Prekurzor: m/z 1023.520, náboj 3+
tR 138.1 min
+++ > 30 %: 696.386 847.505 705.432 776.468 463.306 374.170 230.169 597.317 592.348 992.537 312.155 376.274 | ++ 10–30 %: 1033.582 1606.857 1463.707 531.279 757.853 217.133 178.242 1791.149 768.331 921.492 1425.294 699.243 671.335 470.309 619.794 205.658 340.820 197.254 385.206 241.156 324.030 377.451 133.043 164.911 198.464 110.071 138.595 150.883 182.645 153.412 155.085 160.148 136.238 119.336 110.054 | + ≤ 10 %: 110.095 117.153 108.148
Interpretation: (tmt)-HTEVPAGAC(cam)PVDPFEAQWAALESK(tmt)
Posterior probability: 0.99
Molecular formula: C132[13C]8H212N32[15N]2O41S
Theoretical neutral mass: 3067.5479 Da
Matched intensity: 56%
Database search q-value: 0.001
Neutral mass: 3067.538 Da
Stretches of unproven order: H1-E3, P5-G7, C9-D12, P13-Q17
Fragment ions:
y1: 376.274
y2: 463.306
y3: 592.348
y4: 705.432
y5: 776.468
y6: 847.505
y7: 1033.582
b3: 597.317
b4: 696.386
b7: 921.492
b8: 992.537
b12: 1463.707
internal-PVD: 312.155
internal-PFE: 374.170
internal-AALE: 385.206
H immonium: 110.071
C(cam) immonium: 133.043
cleaved tag: 230.169

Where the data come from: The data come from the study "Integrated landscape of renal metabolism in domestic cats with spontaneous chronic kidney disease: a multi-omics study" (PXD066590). Sampled organism(s): Felis catus. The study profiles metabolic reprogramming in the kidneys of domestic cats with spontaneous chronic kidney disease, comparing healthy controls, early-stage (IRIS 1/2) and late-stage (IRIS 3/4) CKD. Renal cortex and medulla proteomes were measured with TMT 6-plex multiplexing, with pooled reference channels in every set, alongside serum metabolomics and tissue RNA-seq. Sample details: material: kidney cortex. For digestion, trypsin was used. Acquisition instrument: Orbitrap Fusion Lumos.